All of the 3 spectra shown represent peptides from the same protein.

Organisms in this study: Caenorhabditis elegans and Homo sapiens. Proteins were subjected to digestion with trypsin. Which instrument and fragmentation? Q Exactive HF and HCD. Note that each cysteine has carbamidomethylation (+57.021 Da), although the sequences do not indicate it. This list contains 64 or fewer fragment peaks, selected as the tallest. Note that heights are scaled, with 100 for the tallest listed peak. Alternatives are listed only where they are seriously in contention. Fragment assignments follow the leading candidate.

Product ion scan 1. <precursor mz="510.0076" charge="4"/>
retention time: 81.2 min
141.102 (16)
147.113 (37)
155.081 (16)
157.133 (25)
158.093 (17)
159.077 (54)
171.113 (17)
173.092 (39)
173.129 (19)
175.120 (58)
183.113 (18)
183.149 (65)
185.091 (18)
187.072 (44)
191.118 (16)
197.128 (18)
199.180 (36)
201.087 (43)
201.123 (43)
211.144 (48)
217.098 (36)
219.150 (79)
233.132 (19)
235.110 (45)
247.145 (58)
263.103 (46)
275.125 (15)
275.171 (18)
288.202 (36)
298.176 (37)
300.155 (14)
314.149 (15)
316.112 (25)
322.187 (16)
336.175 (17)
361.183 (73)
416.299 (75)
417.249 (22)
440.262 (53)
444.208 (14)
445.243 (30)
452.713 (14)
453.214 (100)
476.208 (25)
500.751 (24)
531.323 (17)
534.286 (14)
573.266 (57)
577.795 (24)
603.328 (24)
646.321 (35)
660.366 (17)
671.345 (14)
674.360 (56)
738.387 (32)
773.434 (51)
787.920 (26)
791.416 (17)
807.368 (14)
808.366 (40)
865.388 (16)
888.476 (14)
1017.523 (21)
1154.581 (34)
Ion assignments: 147.11 is y1 | 416.30 is y3 | 531.32 is y4 | 660.37 is y5 | 888.48 is y7 | 1017.52 is y8 | 1154.58 is y9 | 577.80 is y9++ | 646.32 is y10++ | 738.39 is y12++ | 787.92 is y13++ | 263.10 is b2 | 500.75 is y8-NH3++ | 235.11 is a2 | 300.16 is AEV internal | 316.11 is DAE internal | 322.19 is ALH internal
Assignment: FDAEVALHHEEVEDLRK (very high)

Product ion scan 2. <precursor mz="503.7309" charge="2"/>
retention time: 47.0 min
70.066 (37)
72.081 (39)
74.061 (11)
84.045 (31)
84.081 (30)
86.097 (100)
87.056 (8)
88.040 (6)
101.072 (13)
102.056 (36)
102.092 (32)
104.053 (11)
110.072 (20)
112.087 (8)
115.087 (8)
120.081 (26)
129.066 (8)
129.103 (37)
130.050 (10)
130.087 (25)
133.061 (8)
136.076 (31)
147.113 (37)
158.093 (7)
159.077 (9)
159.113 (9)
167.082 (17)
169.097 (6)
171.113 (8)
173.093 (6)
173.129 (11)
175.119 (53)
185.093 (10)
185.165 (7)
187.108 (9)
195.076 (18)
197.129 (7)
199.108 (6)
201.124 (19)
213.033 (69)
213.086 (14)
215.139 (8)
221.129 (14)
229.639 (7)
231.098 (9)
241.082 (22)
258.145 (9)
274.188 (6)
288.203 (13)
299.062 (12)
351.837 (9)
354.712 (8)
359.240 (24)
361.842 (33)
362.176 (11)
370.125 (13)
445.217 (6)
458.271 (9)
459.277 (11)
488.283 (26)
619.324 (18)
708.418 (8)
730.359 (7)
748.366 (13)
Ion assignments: 175.12 is y1 | 288.20 is y2 | 359.24 is y3 | 488.28 is y4 | 619.32 is y5 | 748.37 is y6 | 158.09 is y1-NH3 | 730.36 is y6-H2O | 241.08 is b2-H2O | 370.13 is b3-H2O | 102.06 is a1 | 231.10 is a2 | 84.05 is immonium E-H2O | 86.10 is immonium L/I | 104.05 is immonium M | 112.09 is immonium R-NH3
Assignment: EEEMEALR (very high)

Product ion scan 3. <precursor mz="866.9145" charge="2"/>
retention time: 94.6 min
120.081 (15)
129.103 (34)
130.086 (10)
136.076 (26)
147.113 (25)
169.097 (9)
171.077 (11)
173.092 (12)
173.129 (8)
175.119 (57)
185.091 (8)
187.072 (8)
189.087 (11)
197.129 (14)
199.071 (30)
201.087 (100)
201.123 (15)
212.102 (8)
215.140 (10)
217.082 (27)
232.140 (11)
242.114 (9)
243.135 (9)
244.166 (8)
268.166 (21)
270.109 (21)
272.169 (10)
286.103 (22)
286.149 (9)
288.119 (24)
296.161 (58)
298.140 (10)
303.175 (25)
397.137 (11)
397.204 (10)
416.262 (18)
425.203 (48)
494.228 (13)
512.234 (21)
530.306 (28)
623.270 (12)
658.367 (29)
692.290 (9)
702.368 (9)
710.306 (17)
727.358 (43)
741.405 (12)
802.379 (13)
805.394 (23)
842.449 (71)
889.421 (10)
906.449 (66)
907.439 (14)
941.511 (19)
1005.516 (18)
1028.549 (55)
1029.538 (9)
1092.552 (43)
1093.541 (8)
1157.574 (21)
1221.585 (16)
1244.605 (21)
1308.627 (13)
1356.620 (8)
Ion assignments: 175.12 is y1 | 303.18 is y2 | 416.26 is y3 | 530.31 is y4 | 658.37 is y5 | 805.39 is y6 | 906.45 is y7 | 1005.52 is y8 | 1092.55 is y9 | 1221.59 is y10 | 1308.63 is y11 | 296.16 is b3 | 425.20 is b4 | 512.23 is b5 | 286.15 is y2-NH3 | 741.41 is y6-CH4SO | 842.45 is y7-CH4SO | 889.42 is y7-NH3 | 941.51 is y8-CH4SO | 1028.55 is y9-CH4SO | 802.38 is y14-H2O++ | 494.23 is b5-H2O | 623.27 is b6-H2O | 710.31 is b7-H2O | 197.13 is a2 | 268.17 is a3 | 173.09 is AE-CO internal | 173.13 is VT-CO internal | 189.09 is ES-CO internal | 199.07 is ES-H2O internal | 201.09 is AE internal | 201.12 is VT internal | 217.08 is ES internal | 270.11 is AES-H2O internal | 288.12 is AES internal
Assignment: [Gln->pyro-Glu]-QLAESESVTM[Oxidation]QNLQR (very high)

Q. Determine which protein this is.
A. Paramyosin (unc-15, P10567, Caenorhabditis elegans).

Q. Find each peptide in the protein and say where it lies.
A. FDAEVALHHEEVEDLRK (302-318), EEEMEALR (507-514), QLAESESVTMQNLQR (809-823).

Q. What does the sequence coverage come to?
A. In residues: 40 of 872, or 5%.